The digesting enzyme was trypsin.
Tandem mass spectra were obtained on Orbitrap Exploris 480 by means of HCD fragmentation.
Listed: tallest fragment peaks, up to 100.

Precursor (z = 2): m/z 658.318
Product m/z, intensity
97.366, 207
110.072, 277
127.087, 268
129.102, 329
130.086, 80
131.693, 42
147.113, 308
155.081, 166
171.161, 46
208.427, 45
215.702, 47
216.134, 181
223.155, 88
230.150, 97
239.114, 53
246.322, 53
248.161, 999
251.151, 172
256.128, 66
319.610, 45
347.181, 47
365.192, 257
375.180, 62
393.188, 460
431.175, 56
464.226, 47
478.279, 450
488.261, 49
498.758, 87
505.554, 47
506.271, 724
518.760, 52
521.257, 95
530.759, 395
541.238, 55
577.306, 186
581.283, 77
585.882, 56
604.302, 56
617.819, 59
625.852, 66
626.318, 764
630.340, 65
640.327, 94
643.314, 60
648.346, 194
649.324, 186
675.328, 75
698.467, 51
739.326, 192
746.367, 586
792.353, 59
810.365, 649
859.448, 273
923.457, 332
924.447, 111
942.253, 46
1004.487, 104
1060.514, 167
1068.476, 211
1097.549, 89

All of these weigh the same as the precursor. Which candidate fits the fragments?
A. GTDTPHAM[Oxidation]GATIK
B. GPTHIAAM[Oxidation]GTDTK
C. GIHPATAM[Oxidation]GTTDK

The answer is GPTHIAAM[Oxidation]GTDTK, option B.

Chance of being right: 0.99
Ion assignments: [(110.072, "imm(H)"), (127.087, "a2"), (129.102, "y1-18"), (130.086, "y1-17"), (147.113, "y1"), (155.081, "b2"), (223.155, "internal-HI-28"), (230.150, "y2-18"), (239.114, "internal-TH"), (248.161, "y2"), (251.151, "internal-HI"), (256.128, "b3"), (365.192, "a4"), (375.180, "b4-18"), (393.188, "b4"), (478.279, "a5"), (488.261, "b5-18"), (498.758, "y10-64^2"), (506.271, "b5"), (521.257, "y5"), (530.759, "y10^2"), (577.306, "b6"), (581.283, "y11^2"), (626.318, "parent-64^2"), (630.340, "b7-18"), (648.346, "b7"), (675.328, "y7-64"), (739.326, "y7"), (746.367, "y8-64"), (792.353, "y8-18"), (810.365, "y8"), (859.448, "y9-64"), (923.457, "y9"), (1060.514, "y10"), (1068.476, "b11")]